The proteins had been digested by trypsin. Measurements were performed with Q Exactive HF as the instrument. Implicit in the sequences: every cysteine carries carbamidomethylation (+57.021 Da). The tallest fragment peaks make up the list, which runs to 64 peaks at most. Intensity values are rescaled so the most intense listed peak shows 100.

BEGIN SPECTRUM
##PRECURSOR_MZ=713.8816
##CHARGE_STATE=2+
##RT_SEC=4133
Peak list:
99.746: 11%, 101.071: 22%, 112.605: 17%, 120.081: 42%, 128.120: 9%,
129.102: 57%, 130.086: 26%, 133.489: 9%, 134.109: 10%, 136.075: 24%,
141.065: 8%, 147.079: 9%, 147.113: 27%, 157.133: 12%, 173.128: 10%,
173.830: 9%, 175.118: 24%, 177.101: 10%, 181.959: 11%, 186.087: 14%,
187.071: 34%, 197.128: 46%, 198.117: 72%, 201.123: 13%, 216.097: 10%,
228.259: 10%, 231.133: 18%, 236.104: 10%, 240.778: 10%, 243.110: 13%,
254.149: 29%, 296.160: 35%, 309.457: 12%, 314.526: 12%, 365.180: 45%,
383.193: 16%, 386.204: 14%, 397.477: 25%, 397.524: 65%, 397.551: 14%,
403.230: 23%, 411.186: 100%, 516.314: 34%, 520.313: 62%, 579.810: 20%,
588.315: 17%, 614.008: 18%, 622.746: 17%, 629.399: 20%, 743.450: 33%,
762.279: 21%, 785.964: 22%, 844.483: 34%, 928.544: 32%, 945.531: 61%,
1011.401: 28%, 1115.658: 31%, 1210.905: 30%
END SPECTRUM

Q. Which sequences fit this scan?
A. (pyro)-QLADATTNLINAAK [0.99]

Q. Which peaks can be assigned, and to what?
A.
101.07: imm. Q
129.10: y1-H2O
130.09: y1-NH3
147.11: y1
197.13: a2
201.12: y2-NH3
296.16: b3
383.19: a4
386.20: y4-NH3
403.23: y4
411.19: b4
516.31: y5
629.40: y6
743.45: y7
844.48: y8
945.53: y9

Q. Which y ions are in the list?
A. y1, y4, y5, y6, y7, y8 and y9.

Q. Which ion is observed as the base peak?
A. The ion b4 gives the peak at m/z 411.186; it corresponds to the first 4 residues (QLAD), charge 1+.

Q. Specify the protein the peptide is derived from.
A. Putative talin (G4V654), residues 1015 to 1028; number of other genes with the same peptide: 2.

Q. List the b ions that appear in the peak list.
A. b3 and b4.